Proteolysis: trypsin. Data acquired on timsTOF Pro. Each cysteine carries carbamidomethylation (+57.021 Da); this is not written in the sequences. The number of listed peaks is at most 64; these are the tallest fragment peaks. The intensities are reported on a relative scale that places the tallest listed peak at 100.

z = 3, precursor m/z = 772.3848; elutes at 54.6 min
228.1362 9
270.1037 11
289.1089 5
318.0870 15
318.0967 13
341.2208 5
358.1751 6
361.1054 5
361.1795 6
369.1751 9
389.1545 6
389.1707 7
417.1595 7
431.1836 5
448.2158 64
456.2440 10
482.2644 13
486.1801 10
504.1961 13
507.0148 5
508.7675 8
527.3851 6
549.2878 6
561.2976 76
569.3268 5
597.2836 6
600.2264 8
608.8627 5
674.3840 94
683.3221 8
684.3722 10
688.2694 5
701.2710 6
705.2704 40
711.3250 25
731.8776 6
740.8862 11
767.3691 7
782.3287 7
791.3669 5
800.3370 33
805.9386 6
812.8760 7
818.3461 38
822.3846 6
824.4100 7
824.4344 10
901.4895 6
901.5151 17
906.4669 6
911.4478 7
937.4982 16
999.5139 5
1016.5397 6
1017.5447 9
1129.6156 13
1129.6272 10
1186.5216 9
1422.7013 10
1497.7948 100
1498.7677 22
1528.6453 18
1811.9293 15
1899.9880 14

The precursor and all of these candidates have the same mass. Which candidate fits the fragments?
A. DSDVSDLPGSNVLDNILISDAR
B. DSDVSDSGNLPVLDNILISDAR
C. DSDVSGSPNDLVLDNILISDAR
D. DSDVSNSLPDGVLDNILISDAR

The answer is DSDVSNSLPDGVLDNILISDAR, option D.

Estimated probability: 99%
Assignments: b3 318.10; y3 361.18; int. PDGV 369.18; b4 417.16; y4-NH3 431.18; y4 448.22; int. LDNI 456.24; b5-H2O 486.18; b5 504.20; y9++ 508.77; y5 561.30; int. PDGVLD 597.28; b6-H2O 600.23; y6 674.38; b7 705.27; y14-NH3++ 740.89; b8-H2O 800.34; y15++ 805.94; b8 818.35; y8 901.52; y17++ 906.47; y19++ 999.51; y9 1016.54; y10 1129.62; b12 1186.52; y14 1497.79; y17 1811.93